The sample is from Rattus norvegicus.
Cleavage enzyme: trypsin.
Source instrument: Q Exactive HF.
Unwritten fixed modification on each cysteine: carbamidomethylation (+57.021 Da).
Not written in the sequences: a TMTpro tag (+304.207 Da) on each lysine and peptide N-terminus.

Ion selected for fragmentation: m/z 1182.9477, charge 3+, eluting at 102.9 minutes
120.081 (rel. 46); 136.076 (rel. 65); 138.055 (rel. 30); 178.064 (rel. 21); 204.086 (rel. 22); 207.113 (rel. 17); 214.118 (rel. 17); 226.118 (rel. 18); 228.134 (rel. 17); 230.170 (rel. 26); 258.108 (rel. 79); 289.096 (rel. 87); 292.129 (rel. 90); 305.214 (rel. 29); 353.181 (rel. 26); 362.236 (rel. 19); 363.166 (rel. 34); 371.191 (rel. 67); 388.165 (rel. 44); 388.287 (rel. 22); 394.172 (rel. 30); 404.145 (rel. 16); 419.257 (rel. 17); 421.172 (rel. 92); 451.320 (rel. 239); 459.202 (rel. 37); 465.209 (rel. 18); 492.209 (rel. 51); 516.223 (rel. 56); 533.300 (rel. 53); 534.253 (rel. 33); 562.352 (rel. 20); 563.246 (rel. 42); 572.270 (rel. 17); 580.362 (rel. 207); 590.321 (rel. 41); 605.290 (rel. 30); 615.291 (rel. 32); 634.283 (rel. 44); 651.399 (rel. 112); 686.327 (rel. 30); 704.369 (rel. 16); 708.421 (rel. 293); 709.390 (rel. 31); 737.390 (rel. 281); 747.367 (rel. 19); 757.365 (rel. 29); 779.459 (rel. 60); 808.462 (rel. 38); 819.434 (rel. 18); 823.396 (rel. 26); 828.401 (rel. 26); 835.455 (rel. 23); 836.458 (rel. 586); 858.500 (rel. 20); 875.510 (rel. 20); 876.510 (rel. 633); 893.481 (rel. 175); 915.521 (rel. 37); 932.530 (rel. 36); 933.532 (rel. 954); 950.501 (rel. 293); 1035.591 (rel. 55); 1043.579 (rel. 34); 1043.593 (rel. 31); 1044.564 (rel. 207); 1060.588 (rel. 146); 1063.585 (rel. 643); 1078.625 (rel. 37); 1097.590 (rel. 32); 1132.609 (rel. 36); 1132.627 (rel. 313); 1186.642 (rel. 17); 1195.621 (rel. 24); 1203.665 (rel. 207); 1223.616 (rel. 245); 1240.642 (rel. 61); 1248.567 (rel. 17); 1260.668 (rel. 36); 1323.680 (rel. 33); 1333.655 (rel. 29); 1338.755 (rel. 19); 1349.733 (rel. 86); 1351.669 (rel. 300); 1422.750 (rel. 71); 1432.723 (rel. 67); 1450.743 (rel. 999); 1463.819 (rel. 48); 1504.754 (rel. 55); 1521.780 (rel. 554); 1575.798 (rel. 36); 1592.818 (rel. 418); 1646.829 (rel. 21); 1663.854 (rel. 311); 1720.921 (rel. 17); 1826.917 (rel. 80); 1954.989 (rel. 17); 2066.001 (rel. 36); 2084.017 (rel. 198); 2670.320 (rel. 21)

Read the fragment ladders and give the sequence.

A neutral mass of 3545.821 Da follows from the precursor at m/z 1182.9477 with charge 3+.

y ions: C-terminus first, starting mass water plus a proton (19.018):
y1 451.320: +432.302 = K(+304.21)
y2 580.362: +129.042 = E
y3 651.399: +71.037 = A
y4 708.421: +57.022 = G
y5 779.459: +71.038 = A
y6 876.510: +97.051 = P
y7 933.532: +57.022 = G
y9 1132.627: +199.095 = possibly A + Q
y10 1203.665: +71.038 = A
y12 1463.819: +260.154 = possibly F + L/I
y14 1720.921: +257.102 = possibly A + W, or C(+57.02) + P, or E + Q
Difference between MH+ and the last y ion: 1825.91 = a stretch of undetermined residues

Reading the b ions from the N-terminus, with a proton (1.007) as the start:
b1 362.236: +361.229 = G with the terminal +304.21
b2 419.257: +57.021 = G
b3 533.300: +114.043 = N
b4 590.321: +57.021 = G
b5 737.390: +147.069 = F
b6 836.458: +99.068 = V
b7 893.481: +57.023 = G
b8 950.501: +57.020 = G
b9 1063.585: +113.084 = L/I
b10 1223.616: +160.031 = C(+57.02)
b11 1351.669: +128.053 = Q
b12 1450.743: +99.074 = V
b13 1521.780: +71.037 = A
b14 1592.818: +71.038 = A
b15 1663.854: +71.036 = A
b16 1826.917: +163.063 = Y
b17 1954.989: +128.072 = Q
b18 2084.017: +129.028 = E

From these steps alone: GGNGFVGGLCQVAAAYQE[260.154]A[199.095]GPAGAEK. L = Leu or Ile.

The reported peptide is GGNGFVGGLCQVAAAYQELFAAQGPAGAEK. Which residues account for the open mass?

260.154: LF, 260.152 by calculation
199.095: AQ, 199.096 by calculation
The peptide's calculated mass is 3545.822 Da.

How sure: near certain
What each peak is: y1 at 451.320, y2 at 580.362, y3 at 651.399, y4 at 708.421, y5 at 779.459, y6 at 876.510, y7 at 933.532, y9 at 1132.627, y10 at 1203.665, y12 at 1463.819, y14 at 1720.921, b1 at 362.236, b2 at 419.257, b3 at 533.300, b4 at 590.321, b5 at 737.390, b6 at 836.458, b7 at 893.481, b8 at 950.501, b9 at 1063.585, b10 at 1223.616, b11 at 1351.669, b12 at 1450.743, b13 at 1521.780, b14 at 1592.818, b15 at 1663.854, b16 at 1826.917, b17 at 1954.989, b18 at 2084.017, y2-H2O at 562.352, y6-H2O at 858.500, y7-H2O at 915.521, y8-H2O at 1043.579, y8-NH3 at 1044.564, y10-NH3 at 1186.642, b6-NH3 at 819.434, b11-H2O at 1333.655, b12-H2O at 1432.723, b13-NH3 at 1504.754, b14-NH3 at 1575.798, b15-NH3 at 1646.829, b18-H2O at 2066.001, a6 at 808.462, a9 at 1035.591, a10 at 1195.621, a11 at 1323.680, a12 at 1422.750, VGG internal at 214.118, GPA internal at 226.118, QV internal at 228.134, QE internal at 258.108, CQ internal at 289.096, YQ internal at 292.129, QEL-H2O internal at 353.181, AYQ internal at 363.166, QEL internal at 371.191, CQV internal at 388.165, YQE internal at 421.172, GLCQ internal at 459.202, AYQE internal at 492.209, YQEL internal at 534.253, imm(F) at 120.081, imm(Y) at 136.076, cleaved tag at 305.214